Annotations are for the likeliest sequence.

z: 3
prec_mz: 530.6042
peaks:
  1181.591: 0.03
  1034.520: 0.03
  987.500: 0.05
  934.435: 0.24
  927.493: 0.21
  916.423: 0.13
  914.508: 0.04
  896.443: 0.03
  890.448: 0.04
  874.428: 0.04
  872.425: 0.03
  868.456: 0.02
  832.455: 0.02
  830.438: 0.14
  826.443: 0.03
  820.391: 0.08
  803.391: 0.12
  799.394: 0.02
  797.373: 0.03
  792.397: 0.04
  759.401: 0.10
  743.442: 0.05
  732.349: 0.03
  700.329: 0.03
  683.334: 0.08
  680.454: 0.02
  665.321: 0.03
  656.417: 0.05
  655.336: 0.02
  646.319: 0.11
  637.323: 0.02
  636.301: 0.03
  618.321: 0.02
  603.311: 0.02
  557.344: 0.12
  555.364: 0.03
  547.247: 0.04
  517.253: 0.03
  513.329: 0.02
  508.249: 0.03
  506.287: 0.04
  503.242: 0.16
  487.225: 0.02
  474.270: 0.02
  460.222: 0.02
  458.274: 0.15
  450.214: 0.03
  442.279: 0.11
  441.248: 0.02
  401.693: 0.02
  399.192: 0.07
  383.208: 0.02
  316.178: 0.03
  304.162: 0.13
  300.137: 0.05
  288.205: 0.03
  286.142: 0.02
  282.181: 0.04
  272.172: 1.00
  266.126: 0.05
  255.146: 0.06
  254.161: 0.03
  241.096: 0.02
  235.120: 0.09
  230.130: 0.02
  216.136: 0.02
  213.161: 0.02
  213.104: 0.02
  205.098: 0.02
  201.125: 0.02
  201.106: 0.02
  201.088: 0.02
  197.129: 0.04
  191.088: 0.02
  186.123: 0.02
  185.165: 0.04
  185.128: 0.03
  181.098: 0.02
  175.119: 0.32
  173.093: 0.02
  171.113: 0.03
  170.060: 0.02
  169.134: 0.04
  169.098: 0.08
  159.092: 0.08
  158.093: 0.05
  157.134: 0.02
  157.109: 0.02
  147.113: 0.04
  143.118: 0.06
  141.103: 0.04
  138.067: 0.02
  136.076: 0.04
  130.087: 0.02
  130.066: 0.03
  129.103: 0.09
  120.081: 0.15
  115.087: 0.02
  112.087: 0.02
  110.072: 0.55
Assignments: y(1) (175.119); y(2) (272.172); b(2) (235.120); b(5) (683.334); b(6) (820.391); b(7) (934.435); b(8) 2+ (517.253); y(1)-H2O (157.109); y(1)-NH3 (158.093); y(2)-H2O (254.161); y(2)-NH3 (255.146); y(8)-NH3 (890.448); b(3)-H2O (316.178); b(5)-H2O (665.321); b(6)-H2O 2+ (401.693); b(7)-H2O (916.423); b(8)-H2O 2+ (508.249); a(5) (655.336); a(6) (792.397); internal VA-CO (143.118); internal PV-CO (169.134); internal VA (171.113); internal PV (197.129); internal VAD (286.142); internal PVW (383.208); internal PVWYHN (797.373); immonium H (110.072); immonium R-NH3 (112.087); immonium Y (136.076); immonium W (159.092)
Putative IDs:
1) HPVWYHNVVADPR | 99%
PTMs: none
Chemical formula: C74H104N22O18
Calculated monoisotopic mass: 1588.7899 Da
Precursor error: +0.6 ppm
Intensity explained: 50%
Bond coverage: 7 of 12
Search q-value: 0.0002
Protein: Nitroreductase (SRIMR7_00860, A0ABY3YWQ8)
Residues: 77-89
Residues the ladder does not order: H1-P2, V3-Y5, V9-D11

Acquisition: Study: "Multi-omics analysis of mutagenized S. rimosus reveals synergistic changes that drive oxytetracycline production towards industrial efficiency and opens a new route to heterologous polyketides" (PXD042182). The sample was sourced from Streptomyces rimosus subsp. rimosus. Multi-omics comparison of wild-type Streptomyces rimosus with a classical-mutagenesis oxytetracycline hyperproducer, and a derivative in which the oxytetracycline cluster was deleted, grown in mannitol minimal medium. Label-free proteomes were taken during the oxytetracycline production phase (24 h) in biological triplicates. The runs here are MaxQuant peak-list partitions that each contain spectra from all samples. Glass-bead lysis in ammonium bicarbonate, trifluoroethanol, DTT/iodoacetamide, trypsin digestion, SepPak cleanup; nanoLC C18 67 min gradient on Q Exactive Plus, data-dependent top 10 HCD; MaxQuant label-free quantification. The protease here was trypsin. Fragments with a clear isotope pattern were recalculated as singly charged ions.